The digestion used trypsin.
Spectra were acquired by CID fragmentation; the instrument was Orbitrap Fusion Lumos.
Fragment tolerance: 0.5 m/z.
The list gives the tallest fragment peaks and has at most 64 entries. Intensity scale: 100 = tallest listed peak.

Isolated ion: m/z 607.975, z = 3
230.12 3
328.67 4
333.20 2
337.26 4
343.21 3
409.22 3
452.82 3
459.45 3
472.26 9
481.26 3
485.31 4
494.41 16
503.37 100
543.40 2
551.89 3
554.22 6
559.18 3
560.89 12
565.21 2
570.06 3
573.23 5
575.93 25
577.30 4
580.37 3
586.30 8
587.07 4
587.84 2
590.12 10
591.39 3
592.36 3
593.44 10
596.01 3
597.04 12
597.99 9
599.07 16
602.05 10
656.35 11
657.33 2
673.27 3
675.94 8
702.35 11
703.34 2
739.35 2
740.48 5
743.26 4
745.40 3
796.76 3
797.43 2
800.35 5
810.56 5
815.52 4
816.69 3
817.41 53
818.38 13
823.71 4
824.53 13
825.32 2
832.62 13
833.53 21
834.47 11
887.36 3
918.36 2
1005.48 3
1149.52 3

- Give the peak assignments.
  333.20 is y3+ +ASR | 673.27 is y6+ +PSR | 452.82 is y9++ +SGS | 560.89 is y11++ +DT | 675.94 is y13++ +TE | 740.48 is y14++ +E | 343.21 is b1+ +(tmt)-L | 472.26 is b2+ +E | 573.23 is b3+ +T | 702.35 is b4+ +E | 918.36 is b6+ +DT | 1149.52 is b9+ +SGS | 745.40 is b12++ +PSR | 824.53 is b14++ +AS | 656.35 is y6-NH3+ | 887.36 is y9-NH3+ | 494.41 is b7-H2O++ or y10-H2O++ | 503.37 is y10++ or b7++ | 817.41 is y8+ or b5+ | 602.05 is parent-H2O+++ | 657.33 is y6-NH3+ iso1 | 703.34 is b4+ iso1

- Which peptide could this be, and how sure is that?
  (tmt)-LETEDTSGSPSRASR
Posterior probability: 0.99

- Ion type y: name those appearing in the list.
  y3, y6, y9, y11, y13 and y14.